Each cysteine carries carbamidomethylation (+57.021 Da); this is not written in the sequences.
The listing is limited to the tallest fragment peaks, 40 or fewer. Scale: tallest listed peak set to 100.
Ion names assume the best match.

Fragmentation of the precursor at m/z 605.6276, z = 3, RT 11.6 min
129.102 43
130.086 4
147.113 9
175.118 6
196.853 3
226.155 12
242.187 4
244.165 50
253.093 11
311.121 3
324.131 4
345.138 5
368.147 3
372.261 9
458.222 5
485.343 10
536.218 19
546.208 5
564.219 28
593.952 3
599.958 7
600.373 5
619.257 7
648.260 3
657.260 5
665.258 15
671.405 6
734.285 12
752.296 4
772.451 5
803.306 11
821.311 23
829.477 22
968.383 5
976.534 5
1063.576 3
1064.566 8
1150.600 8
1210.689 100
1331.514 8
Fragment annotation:
ion	m/z
y1 +K	147.113
y2 +P	244.165
y3 +K	372.261
y4 +I	485.343
y5 +D	600.373
y6 +A	671.405
y7 +T	772.451
y8 +G	829.477
y9 +F	976.534
y10 +S	1063.576
y11 +S	1150.600
b2 +HD	253.093
b5 +SSH	564.219
b6 +T	665.258
b7 +S	752.296
y1-H2O	129.102
y1-NH3	130.086
y2-H2O	226.155
b5-H2O	546.208
b6-H2O 2+	324.131
b7-H2O	734.285
b8-H2O	821.311
b9-H2O	968.383
a5	536.218
parent-NH3 3+	599.958
IK internal	242.187
GTAD internal	345.138
Peptide: HDSSHTSSFGTADIKPK
Certainty: 99%
Modifications: none; Molecular formula: C77H119N23O28; Error: +0.8 ppm; Explained intensity: 67%; Backbone bonds with an ion: 13 of 16; Protein match: Uncharacterized protein (SMACR_05340, A0A8S8ZSR6); Residues: 182-198; Species: Sordaria macrospora; Precursor neutral mass: 1813.861 Da

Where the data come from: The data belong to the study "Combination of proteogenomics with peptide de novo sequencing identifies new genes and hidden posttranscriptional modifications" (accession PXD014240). Organism of origin: Sordaria macrospora. Recorded for this sample: strain: R19027 (wild type); genotype: wild type; genome: PRJNA391581; material: mycelium; time: 7 days; medium: BMM liquid medium; method: trypsin digestion, pH 8. The protease used was trypsin.